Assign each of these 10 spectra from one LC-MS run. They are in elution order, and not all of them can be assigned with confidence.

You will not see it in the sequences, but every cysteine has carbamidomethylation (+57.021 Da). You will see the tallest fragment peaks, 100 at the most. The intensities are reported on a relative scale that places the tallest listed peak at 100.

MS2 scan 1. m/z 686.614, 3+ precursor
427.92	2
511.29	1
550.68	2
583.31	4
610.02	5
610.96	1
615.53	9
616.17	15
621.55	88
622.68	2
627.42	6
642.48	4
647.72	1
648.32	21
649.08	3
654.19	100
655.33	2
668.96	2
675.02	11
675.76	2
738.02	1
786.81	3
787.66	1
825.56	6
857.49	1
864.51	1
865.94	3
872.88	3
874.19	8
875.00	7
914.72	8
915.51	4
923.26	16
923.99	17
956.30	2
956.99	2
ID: LVTGDRNNS[Phospho]S[Phospho]CRNYNK
Reliability: leaning
Also possible: LVTGDRNNS[Phospho]SCRNY[Phospho]NK [doubtful]; LVTGDRNNSS[Phospho]CRNY[Phospho]NK [doubtful]
The peaks do not settle the modification site.
Species: Mus musculus | Precursor neutral mass: 2056.820 Da
Marked peaks (best match): y6²⁺ (427.92) | y11²⁺ (786.81) | y13²⁺ (872.88) | y14³⁺ (616.17) | b6 (642.48) | y14-H2O²⁺ or y14-NH3²⁺ (914.72) | y14²⁺ or y7-H3PO4 (923.26) | parent-H3PO4³⁺ (654.19)

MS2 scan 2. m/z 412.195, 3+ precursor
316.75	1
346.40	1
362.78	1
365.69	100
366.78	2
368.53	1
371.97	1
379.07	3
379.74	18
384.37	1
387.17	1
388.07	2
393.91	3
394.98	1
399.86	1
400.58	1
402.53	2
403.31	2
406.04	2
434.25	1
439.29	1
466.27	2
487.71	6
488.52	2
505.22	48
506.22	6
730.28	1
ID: HGAPAAPS[Phospho]PPPR
Reliability: fairly confident
Formula: C51H80N17O17P | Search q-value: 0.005 | Species: Mus musculus | Precursor neutral mass: 1233.563 Da | Stretches of unproven order: H1-A6, P7-R12
Marked peaks: y6²⁺ (365.69) | b6 (505.22) | y8-H3PO4²⁺ (388.07) | parent-H3PO4³⁺ (379.74) | b6+i (506.22)

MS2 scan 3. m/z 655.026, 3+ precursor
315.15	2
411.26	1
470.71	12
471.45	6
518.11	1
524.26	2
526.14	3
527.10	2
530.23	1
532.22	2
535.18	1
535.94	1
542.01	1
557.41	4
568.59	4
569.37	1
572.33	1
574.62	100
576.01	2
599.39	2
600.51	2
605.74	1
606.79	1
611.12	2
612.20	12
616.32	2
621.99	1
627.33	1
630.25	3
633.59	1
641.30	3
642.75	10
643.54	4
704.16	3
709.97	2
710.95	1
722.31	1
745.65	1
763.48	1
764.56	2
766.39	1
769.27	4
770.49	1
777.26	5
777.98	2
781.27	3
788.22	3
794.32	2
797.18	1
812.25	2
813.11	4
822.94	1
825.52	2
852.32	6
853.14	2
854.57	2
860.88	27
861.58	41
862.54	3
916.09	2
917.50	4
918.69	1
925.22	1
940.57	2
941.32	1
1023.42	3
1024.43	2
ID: [Acetyl]-SLPANQIKEPGKQSQPAK
Reliability: fairly confident
Formula: C85H143N25O28 | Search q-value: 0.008 | Species: Mus musculus | Precursor neutral mass: 1962.056 Da | Stretches of unproven order: P3-E9, P10-K18
Marked peaks: y9 (940.57) | y9²⁺ (470.71) | y16²⁺ (860.88) | y16³⁺ (574.62) | y17²⁺ (917.50) | y17³⁺ (612.20) | b9 (1023.42) | y6-NH3 (641.30) | b9+i (1024.43)

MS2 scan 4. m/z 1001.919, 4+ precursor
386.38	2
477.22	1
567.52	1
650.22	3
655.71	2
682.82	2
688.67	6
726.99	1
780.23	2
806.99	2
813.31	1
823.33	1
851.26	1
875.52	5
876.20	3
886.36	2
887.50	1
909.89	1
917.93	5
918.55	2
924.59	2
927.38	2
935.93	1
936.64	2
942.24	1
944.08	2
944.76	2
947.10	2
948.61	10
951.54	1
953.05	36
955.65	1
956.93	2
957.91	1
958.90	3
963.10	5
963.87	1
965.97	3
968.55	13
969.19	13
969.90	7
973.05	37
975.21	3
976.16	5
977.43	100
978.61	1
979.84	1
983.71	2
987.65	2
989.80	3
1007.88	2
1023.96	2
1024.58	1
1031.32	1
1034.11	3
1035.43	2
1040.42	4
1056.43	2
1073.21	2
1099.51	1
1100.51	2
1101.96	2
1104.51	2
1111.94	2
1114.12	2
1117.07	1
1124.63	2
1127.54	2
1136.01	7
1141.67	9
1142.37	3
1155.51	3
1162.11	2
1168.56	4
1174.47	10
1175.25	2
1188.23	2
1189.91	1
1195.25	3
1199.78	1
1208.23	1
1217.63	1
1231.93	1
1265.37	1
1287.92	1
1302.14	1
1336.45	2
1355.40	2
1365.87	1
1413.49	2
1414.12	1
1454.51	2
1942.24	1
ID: no confident match
Precursor neutral mass: 4003.647 Da

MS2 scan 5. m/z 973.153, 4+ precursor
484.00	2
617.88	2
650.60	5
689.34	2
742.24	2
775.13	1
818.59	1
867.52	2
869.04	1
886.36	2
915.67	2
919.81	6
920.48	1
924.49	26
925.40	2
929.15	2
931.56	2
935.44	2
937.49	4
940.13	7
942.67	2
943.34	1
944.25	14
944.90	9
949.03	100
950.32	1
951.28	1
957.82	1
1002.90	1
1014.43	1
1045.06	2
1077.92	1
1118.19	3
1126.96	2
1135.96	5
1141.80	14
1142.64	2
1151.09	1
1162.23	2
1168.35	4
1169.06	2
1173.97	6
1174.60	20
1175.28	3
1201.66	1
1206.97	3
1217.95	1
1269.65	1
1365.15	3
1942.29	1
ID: unknown
Precursor neutral mass: 3888.583 Da

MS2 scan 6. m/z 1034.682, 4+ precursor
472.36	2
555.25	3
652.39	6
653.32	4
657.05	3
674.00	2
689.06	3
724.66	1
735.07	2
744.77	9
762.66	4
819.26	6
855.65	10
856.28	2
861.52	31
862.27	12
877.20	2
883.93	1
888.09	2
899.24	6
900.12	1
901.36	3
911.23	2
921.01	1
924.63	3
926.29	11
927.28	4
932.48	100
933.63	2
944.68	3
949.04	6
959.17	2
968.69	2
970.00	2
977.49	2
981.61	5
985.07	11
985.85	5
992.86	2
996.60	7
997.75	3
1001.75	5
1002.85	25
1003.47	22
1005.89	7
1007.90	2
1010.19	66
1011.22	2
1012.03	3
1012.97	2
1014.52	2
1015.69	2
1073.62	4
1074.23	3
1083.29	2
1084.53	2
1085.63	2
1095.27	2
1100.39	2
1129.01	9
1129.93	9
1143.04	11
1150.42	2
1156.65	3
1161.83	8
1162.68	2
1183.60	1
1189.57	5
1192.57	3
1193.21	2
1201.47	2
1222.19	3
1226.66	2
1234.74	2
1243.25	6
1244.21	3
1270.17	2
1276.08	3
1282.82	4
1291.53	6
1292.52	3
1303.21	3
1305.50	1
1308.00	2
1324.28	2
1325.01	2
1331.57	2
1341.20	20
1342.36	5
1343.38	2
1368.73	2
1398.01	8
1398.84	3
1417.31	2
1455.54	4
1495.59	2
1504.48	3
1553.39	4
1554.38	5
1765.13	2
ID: no confident match
Precursor neutral mass: 4134.699 Da

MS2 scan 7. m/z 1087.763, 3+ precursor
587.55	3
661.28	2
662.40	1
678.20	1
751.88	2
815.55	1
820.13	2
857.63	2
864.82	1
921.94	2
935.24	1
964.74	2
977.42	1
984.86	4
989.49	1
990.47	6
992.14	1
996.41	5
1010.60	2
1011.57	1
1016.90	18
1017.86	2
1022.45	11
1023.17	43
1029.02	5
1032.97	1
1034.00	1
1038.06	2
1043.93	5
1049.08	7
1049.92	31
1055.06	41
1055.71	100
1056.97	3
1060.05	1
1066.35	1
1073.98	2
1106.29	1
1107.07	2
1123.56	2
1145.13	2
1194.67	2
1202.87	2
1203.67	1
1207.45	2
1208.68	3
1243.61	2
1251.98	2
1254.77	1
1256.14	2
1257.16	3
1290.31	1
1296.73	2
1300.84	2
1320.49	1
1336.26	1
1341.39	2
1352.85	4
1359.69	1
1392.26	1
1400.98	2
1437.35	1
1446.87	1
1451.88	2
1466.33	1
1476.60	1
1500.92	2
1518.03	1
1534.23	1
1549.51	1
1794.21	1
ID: none found
Precursor neutral mass: 3260.267 Da

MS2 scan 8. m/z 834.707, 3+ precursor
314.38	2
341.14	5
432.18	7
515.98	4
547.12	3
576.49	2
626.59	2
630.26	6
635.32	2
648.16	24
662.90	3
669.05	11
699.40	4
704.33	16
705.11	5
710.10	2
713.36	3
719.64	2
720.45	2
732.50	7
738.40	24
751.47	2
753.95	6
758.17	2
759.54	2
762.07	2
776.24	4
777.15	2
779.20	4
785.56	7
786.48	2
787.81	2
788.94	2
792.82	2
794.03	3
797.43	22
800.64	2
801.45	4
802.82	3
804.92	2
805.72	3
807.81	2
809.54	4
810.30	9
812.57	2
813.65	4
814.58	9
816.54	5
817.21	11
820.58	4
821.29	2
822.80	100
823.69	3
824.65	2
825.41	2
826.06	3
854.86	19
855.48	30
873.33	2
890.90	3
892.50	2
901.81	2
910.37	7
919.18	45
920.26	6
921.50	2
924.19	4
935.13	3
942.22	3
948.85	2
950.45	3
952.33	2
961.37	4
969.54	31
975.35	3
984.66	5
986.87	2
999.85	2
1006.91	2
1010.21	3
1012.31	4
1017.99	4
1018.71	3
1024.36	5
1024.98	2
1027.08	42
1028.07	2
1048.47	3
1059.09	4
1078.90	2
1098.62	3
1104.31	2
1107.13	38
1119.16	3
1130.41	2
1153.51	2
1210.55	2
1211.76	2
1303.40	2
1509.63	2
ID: ECCDTQDSVACFSTQSPLLKR
Reliability: confident
Formula: C101H164N30O38S3 | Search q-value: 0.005 | Species: Mus musculus | Precursor neutral mass: 2501.099 Da | Stretches of unproven order: E1-C2, C11-Q15, S16-R21
Marked peaks: y6 (713.36) | y11²⁺ (669.05) | y12²⁺ (704.33) | y13²⁺ (753.95) | y14²⁺ (797.43) | y15²⁺ (854.86) | y16²⁺ (919.18) | y17²⁺ (969.54) | y18²⁺ (1027.08) | y19²⁺ (1107.13) | y19³⁺ (738.40) | b3-H2O (432.18) | b4-H2O (547.12) | b5-H2O (648.16) | b6-H2O (776.24) | b6-H2O+i (777.15)

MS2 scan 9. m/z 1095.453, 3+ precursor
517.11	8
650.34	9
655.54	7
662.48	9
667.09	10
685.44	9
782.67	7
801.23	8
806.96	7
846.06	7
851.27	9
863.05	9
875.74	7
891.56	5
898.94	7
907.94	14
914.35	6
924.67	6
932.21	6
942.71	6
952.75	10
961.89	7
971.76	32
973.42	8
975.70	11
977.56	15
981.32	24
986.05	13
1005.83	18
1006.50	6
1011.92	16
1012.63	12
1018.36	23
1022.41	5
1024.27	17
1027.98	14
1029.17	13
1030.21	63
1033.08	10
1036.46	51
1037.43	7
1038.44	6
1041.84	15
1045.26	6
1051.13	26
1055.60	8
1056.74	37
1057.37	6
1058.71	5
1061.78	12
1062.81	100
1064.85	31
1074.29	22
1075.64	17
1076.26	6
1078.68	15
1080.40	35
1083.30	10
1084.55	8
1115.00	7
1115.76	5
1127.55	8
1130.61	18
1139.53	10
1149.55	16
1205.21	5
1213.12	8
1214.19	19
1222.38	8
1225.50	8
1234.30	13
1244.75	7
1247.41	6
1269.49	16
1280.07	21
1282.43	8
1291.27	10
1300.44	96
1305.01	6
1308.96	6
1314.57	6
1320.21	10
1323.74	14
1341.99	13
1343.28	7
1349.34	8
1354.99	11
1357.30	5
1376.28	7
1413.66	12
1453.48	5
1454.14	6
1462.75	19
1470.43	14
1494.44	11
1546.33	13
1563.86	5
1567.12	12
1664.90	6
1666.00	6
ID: no reliable match
Precursor neutral mass: 3283.337 Da

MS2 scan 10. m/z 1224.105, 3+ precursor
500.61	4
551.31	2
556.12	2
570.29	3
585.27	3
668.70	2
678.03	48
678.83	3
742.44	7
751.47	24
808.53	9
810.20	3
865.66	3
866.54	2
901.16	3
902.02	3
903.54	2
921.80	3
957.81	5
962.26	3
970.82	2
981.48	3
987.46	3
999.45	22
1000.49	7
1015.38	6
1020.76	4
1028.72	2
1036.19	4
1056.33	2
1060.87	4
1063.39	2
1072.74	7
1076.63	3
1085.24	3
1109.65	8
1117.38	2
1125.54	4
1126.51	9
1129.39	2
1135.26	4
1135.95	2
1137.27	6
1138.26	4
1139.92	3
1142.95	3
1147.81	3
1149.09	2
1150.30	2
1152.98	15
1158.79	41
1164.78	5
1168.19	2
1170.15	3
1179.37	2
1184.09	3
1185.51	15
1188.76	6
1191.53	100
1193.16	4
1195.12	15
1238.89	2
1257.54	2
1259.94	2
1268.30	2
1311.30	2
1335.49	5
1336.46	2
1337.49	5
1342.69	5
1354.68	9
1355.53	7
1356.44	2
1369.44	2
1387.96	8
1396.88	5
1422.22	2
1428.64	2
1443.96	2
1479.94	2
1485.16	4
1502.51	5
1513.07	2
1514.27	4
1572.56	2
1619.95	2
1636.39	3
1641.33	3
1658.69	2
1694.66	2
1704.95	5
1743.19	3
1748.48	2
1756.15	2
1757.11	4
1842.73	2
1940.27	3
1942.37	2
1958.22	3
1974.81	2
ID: unassigned
Precursor neutral mass: 3669.293 Da

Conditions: The sample was obtained from Mus musculus. Experimental condition: run type: fraction series; material: testis; extract: phosphopeptides, SCX-IMAC enrichment; fraction: 11. The enzyme used for digestion was trypsin. MS2 spectra: CID, acquired on LTQ Orbitrap. Fragment m/z values are accurate only to about 0.5.